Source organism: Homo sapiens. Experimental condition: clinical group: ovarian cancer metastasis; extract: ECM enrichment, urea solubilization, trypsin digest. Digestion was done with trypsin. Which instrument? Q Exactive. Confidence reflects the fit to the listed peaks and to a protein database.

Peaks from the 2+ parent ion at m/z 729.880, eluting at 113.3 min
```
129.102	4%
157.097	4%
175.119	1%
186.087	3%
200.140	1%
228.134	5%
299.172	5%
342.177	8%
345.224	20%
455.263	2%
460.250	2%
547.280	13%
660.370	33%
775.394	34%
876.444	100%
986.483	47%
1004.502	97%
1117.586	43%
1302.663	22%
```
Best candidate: [Carbamyl]-IANLQTDLSDGLR
Est. probability: 85%
Mods: carbamylation on the N-terminus
Chemical formula: C60H103N19O23
Matched intensity: 100%
Bond coverage: 11 of 12
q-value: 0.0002
Taxon: Homo sapiens
Order taken from the database: G11-L12
Fragment ions:
* 129.102 = a_1+
* 157.097 = b_1+
* 175.119 = y_1+
* 186.087 = AN internal
* 200.140 = a_2+
* 228.134 = b_2+
* 299.172 = ANL internal
* 342.177 = b_3+
* 345.224 = y_3+
* 455.263 = b_4+
* 460.250 = y_4+
* 547.280 = y_5+
* 660.370 = y_6+
* 775.394 = y_7+
* 876.444 = y_8+
* 986.483 = y_9-H2O+
* 1004.502 = y_9+
* 1117.586 = y_10+
* 1302.663 = y_12+